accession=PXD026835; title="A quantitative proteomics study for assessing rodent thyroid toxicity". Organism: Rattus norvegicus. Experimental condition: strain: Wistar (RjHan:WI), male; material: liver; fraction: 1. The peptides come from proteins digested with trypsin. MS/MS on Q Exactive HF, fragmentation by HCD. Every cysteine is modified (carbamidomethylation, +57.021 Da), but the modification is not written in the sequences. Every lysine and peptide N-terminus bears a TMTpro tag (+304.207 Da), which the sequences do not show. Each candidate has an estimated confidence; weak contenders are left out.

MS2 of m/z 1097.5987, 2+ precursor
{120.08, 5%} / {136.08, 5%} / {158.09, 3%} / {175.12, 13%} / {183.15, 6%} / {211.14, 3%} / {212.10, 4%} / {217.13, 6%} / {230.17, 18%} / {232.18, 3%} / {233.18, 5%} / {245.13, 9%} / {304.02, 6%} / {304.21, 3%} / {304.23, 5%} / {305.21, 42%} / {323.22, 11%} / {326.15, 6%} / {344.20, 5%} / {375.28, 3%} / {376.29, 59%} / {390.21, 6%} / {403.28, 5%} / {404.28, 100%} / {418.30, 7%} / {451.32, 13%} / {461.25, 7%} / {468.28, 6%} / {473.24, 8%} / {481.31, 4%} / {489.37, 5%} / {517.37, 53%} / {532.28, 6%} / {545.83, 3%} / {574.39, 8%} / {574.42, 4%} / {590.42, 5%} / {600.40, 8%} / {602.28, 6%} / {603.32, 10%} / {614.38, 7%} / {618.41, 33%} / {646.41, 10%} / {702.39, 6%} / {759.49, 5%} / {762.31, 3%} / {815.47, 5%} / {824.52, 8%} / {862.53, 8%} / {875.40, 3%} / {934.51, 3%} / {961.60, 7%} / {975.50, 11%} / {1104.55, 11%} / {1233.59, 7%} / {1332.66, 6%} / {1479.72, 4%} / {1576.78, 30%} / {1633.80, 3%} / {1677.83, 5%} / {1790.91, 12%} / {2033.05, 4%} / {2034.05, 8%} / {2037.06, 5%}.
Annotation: 404.28 -> b1 | 376.29 -> a1 | 517.37 -> b2 | 305.21 -> whole tag | 618.41 -> b3 | 1576.78 -> y15 | 175.12 -> y1 | 1790.91 -> y17 | 1104.55 -> y11 | 975.50 -> y10 | 603.32 -> y7 | 245.13 -> int(PF) | 473.24 -> int(PFVE) | 600.40 -> b3-H2O | 862.53 -> b5 | 1233.59 -> y12 | 961.60 -> b6 | 461.25 -> y5 | 532.28 -> y6 | 217.13 -> int(PF-CO) | 1332.66 -> y13 | 602.28 -> int(PFVEE) | 702.39 -> y8 | 390.21 -> y4 | 1677.83 -> y16 | 590.42 -> a3 | 489.37 -> a2 | 344.20 -> int(PFV) | 120.08 -> Imm-F | 815.47 -> y9 | 1479.72 -> y14 | 158.09 -> y1-NH3 | 762.31 -> int(PFVEEC)
Candidate peptides:
1. VLTPFVEECLVAAAGGTR (very strong)
Modified residues: only the fixed ones
Molecular formula: C91[13C]7H161N23[15N]2O29S
Error: +1.8 ppm
Matched intensity: 73%
Cleavages seen: 15 of 17
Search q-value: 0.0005
Protein: Electrogenic aspartate/glutamate antiporter SLC25A13, mitochondrial (Slc25a13, F1LZW6)
Protein's organism: Rattus norvegicus
Neutral mass: 2193.183 Da
Order not shown by the fragments: G15-T17